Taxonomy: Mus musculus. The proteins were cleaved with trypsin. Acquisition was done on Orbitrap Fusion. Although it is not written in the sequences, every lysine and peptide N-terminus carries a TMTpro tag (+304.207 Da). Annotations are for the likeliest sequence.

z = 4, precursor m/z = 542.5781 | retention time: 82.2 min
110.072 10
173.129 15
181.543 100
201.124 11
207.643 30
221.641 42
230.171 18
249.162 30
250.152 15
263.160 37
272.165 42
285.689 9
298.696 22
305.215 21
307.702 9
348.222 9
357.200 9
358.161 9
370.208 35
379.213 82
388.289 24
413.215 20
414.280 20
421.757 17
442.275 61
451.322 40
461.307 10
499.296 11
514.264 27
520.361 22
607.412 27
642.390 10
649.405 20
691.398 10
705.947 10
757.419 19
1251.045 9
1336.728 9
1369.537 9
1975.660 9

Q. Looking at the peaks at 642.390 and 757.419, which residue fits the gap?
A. Here the gap is 115.029, a match for aspartate (D) with its residue mass of 115.027.

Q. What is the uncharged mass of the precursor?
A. The value is 2166.283 Da, the product of (m/z − 1.00728) and 4.

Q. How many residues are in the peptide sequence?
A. The peptide has 11 residues.

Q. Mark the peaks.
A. H immonium (110.07) | int TV-CO (173.13) | int TV (201.12) | b1(2+) (221.64) | b2-H2O(2+) (263.16) | b2(2+) (272.17) | intact tag (305.22) | int DIE (358.16) | b4-H2O(2+) (370.21) | b4(2+) (379.21) | a1 (414.28) | b1 (442.28) | y1 (451.32) | y4(2+) (520.36) | y3 (607.41) | b3 (642.39) | y6(2+) (649.41) | int EEK (691.40) | y7(2+) (705.95) | b4 (757.42)

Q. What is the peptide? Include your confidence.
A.
1) HTVDIEEKGVK: firm, 99%

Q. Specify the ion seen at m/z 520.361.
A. The signal at m/z 520.361 corresponds to y4(2+), namely the last 4 residues (KGVK), charge 2+.

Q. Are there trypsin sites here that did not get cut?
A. 1, C-terminal to K8.

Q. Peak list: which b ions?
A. b1, b2, b3 and b4.

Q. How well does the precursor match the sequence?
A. Theoretical m/z 542.5780; mass error +0.1 ppm.